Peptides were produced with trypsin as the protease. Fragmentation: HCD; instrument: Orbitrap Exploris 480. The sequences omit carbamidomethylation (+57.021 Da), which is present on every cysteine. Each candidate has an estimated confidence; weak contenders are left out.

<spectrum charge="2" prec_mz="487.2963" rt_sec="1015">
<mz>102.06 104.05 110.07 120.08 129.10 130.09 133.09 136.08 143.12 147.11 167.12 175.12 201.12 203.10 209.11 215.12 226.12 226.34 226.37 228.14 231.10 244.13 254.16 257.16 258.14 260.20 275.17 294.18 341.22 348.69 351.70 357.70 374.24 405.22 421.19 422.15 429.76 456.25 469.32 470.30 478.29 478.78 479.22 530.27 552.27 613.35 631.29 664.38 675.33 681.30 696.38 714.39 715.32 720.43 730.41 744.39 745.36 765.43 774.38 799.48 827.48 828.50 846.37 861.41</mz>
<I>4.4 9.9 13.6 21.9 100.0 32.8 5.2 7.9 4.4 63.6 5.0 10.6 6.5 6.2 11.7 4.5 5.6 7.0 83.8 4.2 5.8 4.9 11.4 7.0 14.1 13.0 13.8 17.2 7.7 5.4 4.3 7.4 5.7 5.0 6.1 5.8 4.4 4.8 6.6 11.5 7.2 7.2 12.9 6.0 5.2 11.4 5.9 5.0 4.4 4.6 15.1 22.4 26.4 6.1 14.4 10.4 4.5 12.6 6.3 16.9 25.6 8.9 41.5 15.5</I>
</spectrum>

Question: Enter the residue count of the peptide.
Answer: 8 residues long.

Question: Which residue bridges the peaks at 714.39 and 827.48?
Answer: They sit 113.09 apart, and that matches leucine or isoleucine (L/I) (residue mass 113.08).

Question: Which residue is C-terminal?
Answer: Residue: lysine (K).

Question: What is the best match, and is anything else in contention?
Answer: PRPVYTLK, 95%

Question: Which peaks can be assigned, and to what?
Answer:
- 129.10: y1-H2O
- 130.09: y1-NH3
- 136.08: immonium Y
- 147.11: y1
- 254.16: b2
- 260.20: y2
- 348.69: b6-H2O++
- 357.70: b6++
- 478.29: p-H2O++
- 478.78: p-NH3++
- 613.35: b5
- 696.38: b6-H2O
- 714.39: b6
- 720.43: y6
- 799.48: a7
- 827.48: b7